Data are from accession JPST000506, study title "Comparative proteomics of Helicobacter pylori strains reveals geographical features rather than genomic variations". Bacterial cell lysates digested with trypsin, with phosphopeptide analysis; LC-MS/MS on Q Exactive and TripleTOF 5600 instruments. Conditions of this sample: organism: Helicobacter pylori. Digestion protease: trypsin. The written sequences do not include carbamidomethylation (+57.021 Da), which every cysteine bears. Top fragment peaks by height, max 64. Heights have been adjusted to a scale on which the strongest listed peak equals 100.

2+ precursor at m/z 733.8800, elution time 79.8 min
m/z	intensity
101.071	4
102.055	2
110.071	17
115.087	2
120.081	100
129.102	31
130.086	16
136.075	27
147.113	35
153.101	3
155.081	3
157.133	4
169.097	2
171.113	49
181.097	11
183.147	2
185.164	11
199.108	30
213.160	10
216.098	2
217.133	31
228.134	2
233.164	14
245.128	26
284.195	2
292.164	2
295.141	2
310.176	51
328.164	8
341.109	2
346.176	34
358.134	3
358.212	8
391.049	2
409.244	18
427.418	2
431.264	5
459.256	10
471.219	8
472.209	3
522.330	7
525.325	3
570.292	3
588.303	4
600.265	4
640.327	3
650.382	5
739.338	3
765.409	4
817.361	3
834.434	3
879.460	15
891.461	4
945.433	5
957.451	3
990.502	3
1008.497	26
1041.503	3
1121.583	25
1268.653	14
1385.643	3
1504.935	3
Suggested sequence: TPFLENDQLVYK
Probability correct: 99%
Runners-up: none
Molecular formula: C68H103N15O21
Monoisotopic mass: 1465.7453 Da
Mass error: +0.1 ppm
Matched intensity: 87%
Organism: Helicobacter pylori
Precursor neutral mass: 1465.745 Da
Order not fixed by the main ion series: T1-P2
Interpreted peaks:
* 101.07 = immonium Q
* 102.06 = immonium E
* 120.08 = immonium F
* 129.10 = y1-18
* 130.09 = y1-17
* 136.08 = immonium Y
* 147.11 = y1
* 171.11 = a2
* 181.10 = b2-18
* 185.16 = internal LV-28
* 199.11 = b2
* 213.16 = internal LV
* 217.13 = internal PF-28
* 245.13 = internal PF
* 292.16 = y2-18
* 310.18 = y2
* 328.16 = b3-18
* 346.18 = b3
* 358.13 = internal NDQ
* 358.21 = internal PFL
* 409.24 = y3
* 431.26 = a4
* 459.26 = b4
* 471.22 = internal NDQL
* 522.33 = y4
* 570.29 = b5-18
* 588.30 = b5
* 650.38 = y5
* 765.41 = y6
* 817.36 = b7
* 879.46 = y7
* 945.43 = b8
* 1008.50 = y8
* 1121.58 = y9
* 1268.65 = y10